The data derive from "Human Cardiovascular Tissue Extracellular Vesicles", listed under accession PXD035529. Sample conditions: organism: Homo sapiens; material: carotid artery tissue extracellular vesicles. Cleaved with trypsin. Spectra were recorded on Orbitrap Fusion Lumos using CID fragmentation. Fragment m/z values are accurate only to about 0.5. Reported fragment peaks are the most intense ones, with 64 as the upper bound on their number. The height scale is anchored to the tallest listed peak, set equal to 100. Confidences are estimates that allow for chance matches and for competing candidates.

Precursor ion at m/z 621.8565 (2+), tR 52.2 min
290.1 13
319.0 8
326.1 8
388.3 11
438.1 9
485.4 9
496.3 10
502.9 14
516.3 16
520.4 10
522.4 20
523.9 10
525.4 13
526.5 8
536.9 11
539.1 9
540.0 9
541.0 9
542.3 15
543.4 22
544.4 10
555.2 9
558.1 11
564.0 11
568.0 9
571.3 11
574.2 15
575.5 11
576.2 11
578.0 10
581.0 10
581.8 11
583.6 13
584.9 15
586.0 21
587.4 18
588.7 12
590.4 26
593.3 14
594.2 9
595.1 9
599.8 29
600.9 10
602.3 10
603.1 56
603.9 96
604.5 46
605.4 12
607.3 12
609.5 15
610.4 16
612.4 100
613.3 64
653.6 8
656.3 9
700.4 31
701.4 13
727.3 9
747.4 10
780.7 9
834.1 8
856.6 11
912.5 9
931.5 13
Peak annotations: 388.3 is y(4) | 516.3 is y(6) | 587.4 is y(7) | 700.4 is y(8) | 856.6 is y(10) | 543.4 is b(6) | 656.3 is b(7) | 727.3 is b(8) | 912.5 is b(11) | 525.4 is b(6)-H2O | 612.4 is precursor-H2O^2+ | 544.4 is b(6) isotope | 701.4 is y(8) isotope
ID: GLTDGVIAAGGALK, probability 99%
PTMs: none | Chemical formula: C54H95N15O18 | Precursor error: +0.4 ppm | Share of listed intensity explained: 25% | Bond coverage: 6 of 13 | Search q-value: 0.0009 | Protein match: Phage protein (NCTC503_02174, A0A4U9RQF1) | Residues: 41-54 | Protein's organism: Hathewaya histolytica | Observed mass: 1241.698 Da